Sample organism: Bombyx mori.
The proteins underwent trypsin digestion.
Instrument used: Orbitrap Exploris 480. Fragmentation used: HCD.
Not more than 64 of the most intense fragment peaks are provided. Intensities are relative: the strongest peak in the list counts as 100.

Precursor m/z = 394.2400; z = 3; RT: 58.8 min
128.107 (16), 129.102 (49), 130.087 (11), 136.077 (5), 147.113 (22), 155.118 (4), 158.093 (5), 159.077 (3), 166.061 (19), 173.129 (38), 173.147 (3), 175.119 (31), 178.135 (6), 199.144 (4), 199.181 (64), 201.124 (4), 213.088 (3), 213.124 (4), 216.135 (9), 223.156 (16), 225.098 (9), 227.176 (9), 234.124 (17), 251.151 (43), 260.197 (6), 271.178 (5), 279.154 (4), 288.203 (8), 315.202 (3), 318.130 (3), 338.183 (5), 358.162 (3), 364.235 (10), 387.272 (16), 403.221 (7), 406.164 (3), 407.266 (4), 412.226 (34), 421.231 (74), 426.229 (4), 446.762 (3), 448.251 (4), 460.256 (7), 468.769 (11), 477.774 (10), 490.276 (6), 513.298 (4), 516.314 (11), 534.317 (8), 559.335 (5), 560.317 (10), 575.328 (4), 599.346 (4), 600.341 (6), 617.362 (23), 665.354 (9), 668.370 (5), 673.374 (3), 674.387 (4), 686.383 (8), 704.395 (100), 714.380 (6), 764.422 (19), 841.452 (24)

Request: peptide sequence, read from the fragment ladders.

The precursor is at m/z 394.2400, its charge is 3+, and its neutral mass is 1179.698 Da.

The y series goes from the C-terminus, and its starting value is water plus a proton (19.018):
y1 175.119: +156.101 = R
y2 288.203: +113.084 = L/I
y3 387.272: +99.069 = V
y4 516.314: +129.042 = E
y5 617.362: +101.048 = T
y6 704.395: +87.033 = S
y7 841.452: +137.057 = H
MH+ exceeds the last y ion by 339.25, corresponding to an unassigned stretch

Reading, N- to C-terminus: <339.25>HSTEVLR (unresolved stretches are given as masses). Any L could be I.

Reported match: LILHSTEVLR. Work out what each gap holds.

LIL weighs 339.252, for the gap of 339.25.
Its calculated mass is 1179.698 Da, and the precursor gives 1179.698.

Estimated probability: 0.99
Annotation: y1-17 at 158.093; y1 at 175.119; a2 at 199.181; internal LH-28 at 223.156; internal HS at 225.098; b2 at 227.176; internal LH at 251.151; y2-17 at 271.178; y2 at 288.203; internal STE at 318.130; internal LHS at 338.183; internal ILH at 364.235; y3 at 387.272; y7-18^2 at 412.226; y7^2 at 421.231; y8-18^2 at 468.769; y8^2 at 477.774; y4 at 516.314; y9^2 at 534.317; y5-18 at 599.346; y5-17 at 600.341; y5 at 617.362; y6-18 at 686.383; y6 at 704.395; y7 at 841.452